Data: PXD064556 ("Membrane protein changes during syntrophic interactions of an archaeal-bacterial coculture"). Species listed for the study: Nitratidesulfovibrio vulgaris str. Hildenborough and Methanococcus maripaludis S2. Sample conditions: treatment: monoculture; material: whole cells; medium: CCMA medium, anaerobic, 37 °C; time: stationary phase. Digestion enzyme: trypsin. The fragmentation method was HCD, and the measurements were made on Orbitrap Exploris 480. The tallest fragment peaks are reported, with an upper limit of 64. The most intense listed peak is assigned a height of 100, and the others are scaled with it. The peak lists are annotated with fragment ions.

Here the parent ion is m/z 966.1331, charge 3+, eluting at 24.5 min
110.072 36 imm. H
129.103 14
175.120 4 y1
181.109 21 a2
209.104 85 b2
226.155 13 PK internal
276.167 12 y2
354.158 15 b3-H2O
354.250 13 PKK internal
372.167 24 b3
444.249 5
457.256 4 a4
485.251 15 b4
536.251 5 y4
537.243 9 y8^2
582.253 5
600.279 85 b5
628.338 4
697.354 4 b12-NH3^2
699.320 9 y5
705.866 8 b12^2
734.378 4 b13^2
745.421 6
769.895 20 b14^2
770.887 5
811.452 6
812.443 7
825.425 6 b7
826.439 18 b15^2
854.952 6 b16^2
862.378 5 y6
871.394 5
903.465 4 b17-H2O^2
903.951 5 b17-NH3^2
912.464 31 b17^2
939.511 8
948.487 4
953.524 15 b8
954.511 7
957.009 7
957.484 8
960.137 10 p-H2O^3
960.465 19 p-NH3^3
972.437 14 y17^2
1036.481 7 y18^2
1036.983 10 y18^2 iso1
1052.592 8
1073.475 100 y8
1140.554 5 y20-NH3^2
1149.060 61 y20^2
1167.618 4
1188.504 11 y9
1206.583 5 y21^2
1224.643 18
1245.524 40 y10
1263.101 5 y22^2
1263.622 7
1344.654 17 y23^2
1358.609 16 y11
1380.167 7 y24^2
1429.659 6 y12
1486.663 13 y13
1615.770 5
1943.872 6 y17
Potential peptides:
* HAYLDPKKPMTQGALGDPNYYMETR: 0.99
Mods: none
Elemental formula: C128H194N34O39S2
Calculated monoisotopic mass: 2895.3684 Da
Error: +3.1 ppm
Cleavages seen: 18 of 24
Organism: Methanococcus maripaludis
Precursor neutral mass: 2895.377 Da
Residues whose order the peaks leave open: P6-K7, P9-Q12, P18-N19, M22-E23